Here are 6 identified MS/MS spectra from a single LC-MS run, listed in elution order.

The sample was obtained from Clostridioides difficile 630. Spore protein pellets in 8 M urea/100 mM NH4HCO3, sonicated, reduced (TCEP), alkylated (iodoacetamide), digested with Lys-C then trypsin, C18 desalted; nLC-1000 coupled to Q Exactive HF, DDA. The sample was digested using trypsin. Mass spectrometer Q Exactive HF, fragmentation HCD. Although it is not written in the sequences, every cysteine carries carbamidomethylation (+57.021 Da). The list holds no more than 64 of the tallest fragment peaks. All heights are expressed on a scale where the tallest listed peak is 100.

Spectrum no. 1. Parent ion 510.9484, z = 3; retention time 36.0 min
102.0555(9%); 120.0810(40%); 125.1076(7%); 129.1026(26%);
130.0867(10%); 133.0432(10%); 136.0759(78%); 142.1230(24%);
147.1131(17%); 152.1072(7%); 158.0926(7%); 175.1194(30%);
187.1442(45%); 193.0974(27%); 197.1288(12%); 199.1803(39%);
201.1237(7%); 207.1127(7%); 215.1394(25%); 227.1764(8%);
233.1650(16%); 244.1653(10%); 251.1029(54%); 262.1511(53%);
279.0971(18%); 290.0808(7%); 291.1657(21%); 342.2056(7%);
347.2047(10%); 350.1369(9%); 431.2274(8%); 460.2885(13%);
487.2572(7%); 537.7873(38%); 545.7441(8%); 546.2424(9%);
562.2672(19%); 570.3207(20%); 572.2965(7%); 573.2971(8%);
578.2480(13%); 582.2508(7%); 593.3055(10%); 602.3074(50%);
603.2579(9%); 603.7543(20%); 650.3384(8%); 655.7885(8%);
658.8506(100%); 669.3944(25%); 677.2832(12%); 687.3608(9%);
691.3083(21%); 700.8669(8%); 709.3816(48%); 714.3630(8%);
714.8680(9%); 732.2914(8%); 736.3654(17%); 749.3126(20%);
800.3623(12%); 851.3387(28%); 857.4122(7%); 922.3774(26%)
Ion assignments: 175.1194 = y(1) | 347.2047 = y(3) | 460.2885 = y(4) | 537.7873 = y(9)++ | 602.3074 = y(10)++ | 658.8506 = y(11)++ | 709.3816 = y(12)++ | 215.1394 = b(2) | 158.0926 = y(1)-NH3 | 593.3055 = y(10)-H2O++ | 650.3384 = y(11)-NH3++ | 700.8669 = y(12)-NH3++ | 197.1288 = b(2)-H2O | 187.1442 = a(2) | 102.0555 = imm(E)
Best match: LTLETNRNEIATR
Estimated confidence: 99%
Competing matches: none
Bond coverage: 7 of 12
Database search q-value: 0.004

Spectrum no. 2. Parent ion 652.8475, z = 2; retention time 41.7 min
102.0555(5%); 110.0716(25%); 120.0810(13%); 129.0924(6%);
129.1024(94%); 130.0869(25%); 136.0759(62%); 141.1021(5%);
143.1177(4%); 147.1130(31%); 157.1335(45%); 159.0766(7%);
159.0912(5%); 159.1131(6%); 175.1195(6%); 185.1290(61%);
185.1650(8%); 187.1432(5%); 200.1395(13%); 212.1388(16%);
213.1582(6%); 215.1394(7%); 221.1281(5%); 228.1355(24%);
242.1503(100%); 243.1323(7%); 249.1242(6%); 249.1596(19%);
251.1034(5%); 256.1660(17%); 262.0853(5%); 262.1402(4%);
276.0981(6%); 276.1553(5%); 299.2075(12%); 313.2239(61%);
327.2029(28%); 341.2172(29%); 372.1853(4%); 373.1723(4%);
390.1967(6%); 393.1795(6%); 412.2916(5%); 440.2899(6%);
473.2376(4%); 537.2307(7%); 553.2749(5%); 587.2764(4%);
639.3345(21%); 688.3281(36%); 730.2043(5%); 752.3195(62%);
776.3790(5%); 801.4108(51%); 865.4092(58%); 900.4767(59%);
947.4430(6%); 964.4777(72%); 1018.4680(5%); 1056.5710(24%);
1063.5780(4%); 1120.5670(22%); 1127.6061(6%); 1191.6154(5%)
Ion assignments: 147.1130 = y(1) | 262.1402 = y(2) | 390.1967 = y(3) | 537.2307 = y(4) | 752.3195 = y(6) | 865.4092 = y(7) | 964.4777 = y(8) | 1120.5670 = y(10) | 1191.6154 = y(11) | 185.1290 = b(2) | 242.1503 = b(3) | 341.2172 = b(4) | 440.2899 = b(5) | 129.1024 = y(1)-H2O | 130.0869 = y(1)-NH3 | 372.1853 = y(3)-H2O | 373.1723 = y(3)-NH3 | 473.2376 = y(4)-CH4SO | 587.2764 = y(5)-CH4SO | 688.3281 = y(6)-CH4SO | 801.4108 = y(7)-CH4SO | 900.4767 = y(8)-CH4SO | 947.4430 = y(8)-NH3 | 1056.5710 = y(10)-CH4SO | 1127.6061 = y(11)-CH4SO | 157.1335 = a(2) | 313.2239 = a(4) | 412.2916 = a(5) | 185.1650 = int(VI-CO) | 187.1432 = int(IT-CO) | 213.1582 = int(VI) | 215.1394 = int(IT) | 228.1355 = int(AGV) | 256.1660 = int(GVV) | 262.0853 = int(NM(+15.99)) | 327.2029 = int(AGVV)
Best match: IAGVVITNM(+15.99)QDK
Estimated confidence: 99%
Competing matches: none
Bond coverage: 10 of 11
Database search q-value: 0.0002

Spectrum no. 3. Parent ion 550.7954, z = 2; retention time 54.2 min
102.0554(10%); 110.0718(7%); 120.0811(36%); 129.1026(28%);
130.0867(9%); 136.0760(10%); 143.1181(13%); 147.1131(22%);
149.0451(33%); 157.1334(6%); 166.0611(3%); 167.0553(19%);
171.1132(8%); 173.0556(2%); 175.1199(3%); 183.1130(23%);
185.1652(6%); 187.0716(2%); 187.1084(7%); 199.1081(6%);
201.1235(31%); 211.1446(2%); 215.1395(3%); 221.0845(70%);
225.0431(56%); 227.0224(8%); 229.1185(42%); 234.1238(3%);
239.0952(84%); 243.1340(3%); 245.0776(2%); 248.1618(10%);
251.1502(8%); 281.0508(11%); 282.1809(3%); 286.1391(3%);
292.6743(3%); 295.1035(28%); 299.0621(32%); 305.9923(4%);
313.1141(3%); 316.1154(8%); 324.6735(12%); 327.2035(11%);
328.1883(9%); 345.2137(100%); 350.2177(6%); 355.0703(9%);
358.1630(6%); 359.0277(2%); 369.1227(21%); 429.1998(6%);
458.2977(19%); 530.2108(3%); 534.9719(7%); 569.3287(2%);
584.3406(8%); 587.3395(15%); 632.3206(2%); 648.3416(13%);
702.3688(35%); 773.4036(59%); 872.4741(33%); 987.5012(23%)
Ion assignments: 147.1131 = y(1) | 248.1618 = y(2) | 345.2137 = y(3) | 458.2977 = y(4) | 587.3395 = y(5) | 702.3688 = y(6) | 773.4036 = y(7) | 872.4741 = y(8) | 987.5012 = y(9) | 229.1185 = b(2) | 328.1883 = b(3) | 129.1026 = y(1)-H2O | 130.0867 = y(1)-NH3 | 327.2035 = y(3)-H2O | 569.3287 = y(5)-H2O | 201.1235 = a(2) | 286.1391 = int(DVA) | 316.1154 = int(ADE) | 358.1630 = int(DEL) | 429.1998 = int(ADEL) | 102.0554 = imm(E)
Best match: LDVADELPTK
Estimated confidence: 99%
Competing matches: none
Bond coverage: 9 of 9
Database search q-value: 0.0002

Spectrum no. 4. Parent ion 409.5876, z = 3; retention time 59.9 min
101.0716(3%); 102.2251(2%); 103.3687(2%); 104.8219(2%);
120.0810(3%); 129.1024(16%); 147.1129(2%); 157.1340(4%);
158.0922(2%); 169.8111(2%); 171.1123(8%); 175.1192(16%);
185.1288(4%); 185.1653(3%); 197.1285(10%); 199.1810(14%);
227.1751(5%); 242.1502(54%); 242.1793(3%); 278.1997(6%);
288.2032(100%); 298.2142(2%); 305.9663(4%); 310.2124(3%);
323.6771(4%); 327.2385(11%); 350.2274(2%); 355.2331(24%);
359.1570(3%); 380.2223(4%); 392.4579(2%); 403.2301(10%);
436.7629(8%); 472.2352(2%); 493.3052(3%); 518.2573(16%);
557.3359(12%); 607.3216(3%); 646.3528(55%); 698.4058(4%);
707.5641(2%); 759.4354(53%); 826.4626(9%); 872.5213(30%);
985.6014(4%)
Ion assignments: 175.1192 = y(1) | 288.2032 = y(2) | 403.2301 = y(3) | 518.2573 = y(4) | 646.3528 = y(5) | 323.6771 = y(5)++ | 759.4354 = y(6) | 380.2223 = y(6)++ | 872.5213 = y(7) | 436.7629 = y(7)++ | 985.6014 = y(8) | 493.3052 = y(8)++ | 557.3359 = y(10)++ | 171.1123 = b(2) | 242.1502 = b(3) | 355.2331 = b(4) | 158.0922 = y(1)-NH3 | 327.2385 = a(4) | 157.1340 = int(AL-CO) | 185.1288 = int(AL) | 199.1810 = int(LL-CO) | 227.1751 = int(LL) | 298.2142 = int(ALL) | 359.1570 = int(KDD)
Best match: IGALLIKDDLR
Estimated confidence: 99%
Competing matches: none
Bond coverage: 10 of 10
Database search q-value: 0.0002

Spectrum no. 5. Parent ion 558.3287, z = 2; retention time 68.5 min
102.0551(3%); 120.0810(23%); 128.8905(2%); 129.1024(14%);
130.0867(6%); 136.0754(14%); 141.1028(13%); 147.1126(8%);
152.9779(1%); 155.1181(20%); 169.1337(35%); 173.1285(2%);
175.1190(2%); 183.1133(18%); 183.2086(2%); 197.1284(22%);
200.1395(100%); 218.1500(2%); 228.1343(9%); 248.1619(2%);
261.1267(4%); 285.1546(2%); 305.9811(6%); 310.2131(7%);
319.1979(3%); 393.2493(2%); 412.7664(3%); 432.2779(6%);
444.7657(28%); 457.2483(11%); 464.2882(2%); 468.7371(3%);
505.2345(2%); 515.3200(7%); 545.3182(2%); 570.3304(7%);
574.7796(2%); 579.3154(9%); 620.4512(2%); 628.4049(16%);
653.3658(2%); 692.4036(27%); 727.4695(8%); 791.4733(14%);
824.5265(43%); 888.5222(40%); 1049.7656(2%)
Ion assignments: 147.1126 = y(1) | 218.1500 = y(2) | 319.1979 = y(3) | 432.2779 = y(4) | 579.3154 = y(5) | 692.4036 = y(6) | 791.4733 = y(7) | 888.5222 = y(8) | 444.7657 = y(8)++ | 228.1343 = b(2) | 129.1024 = y(1)-H2O | 130.0867 = y(1)-NH3 | 515.3200 = y(5)-CH4SO | 628.4049 = y(6)-CH4SO | 727.4695 = y(7)-CH4SO | 824.5265 = y(8)-CH4SO | 412.7664 = y(8)-CH4SO++ | 200.1395 = a(2) | 169.1337 = int(PV-CO) | 197.1284 = int(PV) | 261.1267 = int(IM(+15.99)) | 310.2131 = int(IPV) | 457.2483 = int(PVIM(+15.99)) | 570.3304 = int(PVIM(+15.99)L)
Best match: NIPVIM(+15.99)LTAK
Estimated confidence: 99%
Competing matches: none
Bond coverage: 8 of 9
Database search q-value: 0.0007

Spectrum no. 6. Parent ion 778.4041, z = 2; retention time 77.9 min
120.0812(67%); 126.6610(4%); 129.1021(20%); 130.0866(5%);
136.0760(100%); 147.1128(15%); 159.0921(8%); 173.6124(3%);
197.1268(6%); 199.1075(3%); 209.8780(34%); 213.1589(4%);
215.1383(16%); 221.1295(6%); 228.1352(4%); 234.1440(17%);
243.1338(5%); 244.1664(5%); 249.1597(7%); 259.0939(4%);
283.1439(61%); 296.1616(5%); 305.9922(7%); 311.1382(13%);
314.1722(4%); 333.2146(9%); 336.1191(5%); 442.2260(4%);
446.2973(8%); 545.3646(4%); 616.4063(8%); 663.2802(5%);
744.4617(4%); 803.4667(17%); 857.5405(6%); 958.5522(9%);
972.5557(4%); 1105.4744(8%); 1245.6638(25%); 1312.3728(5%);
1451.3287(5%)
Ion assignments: 147.1128 = y(1) | 234.1440 = y(2) | 333.2146 = y(3) | 446.2973 = y(4) | 545.3646 = y(5) | 616.4063 = y(6) | 744.4617 = y(7) | 857.5405 = y(8) | 1245.6638 = y(12) | 311.1382 = b(2) | 129.1021 = y(1)-H2O | 130.0866 = y(1)-NH3 | 283.1439 = a(2) | 213.1589 = int(VL) | 336.1191 = int(YGD) | 120.0812 = imm(F) | 136.0760 = imm(Y)
Best match: FYGDTDLQAVLVSK
Estimated confidence: 99%
Competing matches: none
Bond coverage: 9 of 13
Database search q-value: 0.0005